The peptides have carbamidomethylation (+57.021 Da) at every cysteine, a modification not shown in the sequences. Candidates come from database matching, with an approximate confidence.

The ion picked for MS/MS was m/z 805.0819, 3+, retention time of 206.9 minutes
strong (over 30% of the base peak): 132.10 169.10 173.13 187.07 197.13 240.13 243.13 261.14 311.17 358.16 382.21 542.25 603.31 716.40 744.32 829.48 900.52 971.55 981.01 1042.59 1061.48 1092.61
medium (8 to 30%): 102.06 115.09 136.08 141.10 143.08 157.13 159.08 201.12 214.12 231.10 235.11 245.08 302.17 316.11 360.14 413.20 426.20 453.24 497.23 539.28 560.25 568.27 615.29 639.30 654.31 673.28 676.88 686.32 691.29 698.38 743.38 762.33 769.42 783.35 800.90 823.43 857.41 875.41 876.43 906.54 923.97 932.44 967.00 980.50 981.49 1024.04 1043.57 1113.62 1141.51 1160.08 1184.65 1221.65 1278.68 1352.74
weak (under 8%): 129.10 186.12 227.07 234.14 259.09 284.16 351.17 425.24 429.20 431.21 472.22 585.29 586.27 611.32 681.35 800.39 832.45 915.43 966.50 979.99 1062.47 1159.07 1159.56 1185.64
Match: SLTEEMALGEPAAAAAALLRGEEI - 0.99
Bond coverage: 19 of 23
Observed mass: 2412.224 Da
Residues the ladder does not order: S1-L2, P11-A12, R20-E22
Peak identities: 716.40 (y6) | 243.13 (y2-H2O) | 900.52 (y8) | 971.55 (y9) | 829.48 (y7) | 1042.59 (y10) | 603.31 (y5) | 240.13 (internal PAA) | 187.07 (internal GE) | 169.10 (internal PA) | 132.10 (y1) | 173.13 (a2) | 744.32 (b7-H2O) | 542.25 (b5-H2O) | 261.14 (y2) | 382.21 (internal PAAAA) | 1061.48 (b10) | 311.17 (internal PAAA) | 1113.62 (y11) | 857.41 (b8-H2O) | 201.12 (b2) | 762.33 (b7) | 1352.74 (y14) | 143.08 (internal AA) | 360.14 (internal TEE) | 875.41 (b8) | 453.24 (internal PAAAAA) | 673.28 (b6-H2O) | 102.06 (imm. E) | 413.20 (b4-H2O) | 115.09 (internal AA-CO) | 302.17 (b3) | 214.12 (internal AAA) | 231.10 (internal TE) | 316.11 (internal GEE) | 560.25 (b5) | 1184.65 (y12) | 691.29 (b6) | 676.88 (y14++) | 159.08 (internal GE-CO) | 141.10 (internal PA-CO) | 932.44 (b9) | 698.38 (y6-H2O) | 431.21 (b4) | 586.27 (y5-NH3) | 472.22 (internal RGEE) | 259.09 (internal EE) | 284.16 (b3-H2O) | 429.20 (y4-H2O) | 585.29 (y5-H2O)

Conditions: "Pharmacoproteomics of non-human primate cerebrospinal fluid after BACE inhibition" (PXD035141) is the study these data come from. The sample originates from Macaca mulatta. CSF (50 µL) digested with LysC and trypsin by FASP, desalted on C18 STAGE tips. 1 µg peptides on EASY-nLC 1000, 50 cm C18 column, 270 min gradient, Q Exactive, top 10 fragmentation, label-free quantification. Sample details: material: cerebrospinal fluid. Digestion enzyme: trypsin. These are HCD spectra acquired on Q Exactive.